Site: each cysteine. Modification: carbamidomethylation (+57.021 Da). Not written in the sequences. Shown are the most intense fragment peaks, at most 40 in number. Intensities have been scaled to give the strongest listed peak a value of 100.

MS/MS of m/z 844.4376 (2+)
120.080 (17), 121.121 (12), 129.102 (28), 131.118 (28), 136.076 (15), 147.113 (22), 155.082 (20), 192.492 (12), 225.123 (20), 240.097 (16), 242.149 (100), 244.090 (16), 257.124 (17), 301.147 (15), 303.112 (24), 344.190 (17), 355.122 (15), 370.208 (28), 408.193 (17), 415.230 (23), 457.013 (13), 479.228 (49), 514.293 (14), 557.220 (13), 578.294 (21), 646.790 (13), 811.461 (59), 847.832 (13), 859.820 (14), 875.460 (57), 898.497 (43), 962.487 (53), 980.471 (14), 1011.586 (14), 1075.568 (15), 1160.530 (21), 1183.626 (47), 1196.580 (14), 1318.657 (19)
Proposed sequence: IQQAGDISPTVVAGGM[+15.9949]K
Estimated confidence: secure
Mods: oxidation on M16
Formula: C71H122N20O25S
Theoretical neutral mass: 1686.8611 Da
Intensity explained: 70%
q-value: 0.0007
Peak identities: y(1)-H2O 129.10, y(1) 147.11, b(2)-NH3 225.12, b(2) 242.15, int AGD 244.09, int QQ 257.12, y(4)-CH4SO 344.19, b(3) 370.21, y(4) 408.19, y(5)-CH4SO 415.23, y(5) 479.23, y(6)-CH4SO 514.29, y(6) 578.29, y(9)-CH4SO 811.46, y(9) 875.46, y(10)-CH4SO 898.50, y(10) 962.49, y(11)-CH4SO 1011.59, y(11) 1075.57, y(13)-CH4SO 1183.63, y(14) 1318.66

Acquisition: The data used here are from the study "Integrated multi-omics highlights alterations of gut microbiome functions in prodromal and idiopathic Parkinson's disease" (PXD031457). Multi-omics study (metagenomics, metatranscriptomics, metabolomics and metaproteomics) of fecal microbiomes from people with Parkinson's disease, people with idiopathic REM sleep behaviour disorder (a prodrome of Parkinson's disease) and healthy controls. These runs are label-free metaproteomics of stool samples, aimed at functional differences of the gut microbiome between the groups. Sample conditions: organism: human gut metagenome; material: feces. Cleaved with trypsin. Measurements were performed with Q Exactive HF as the instrument.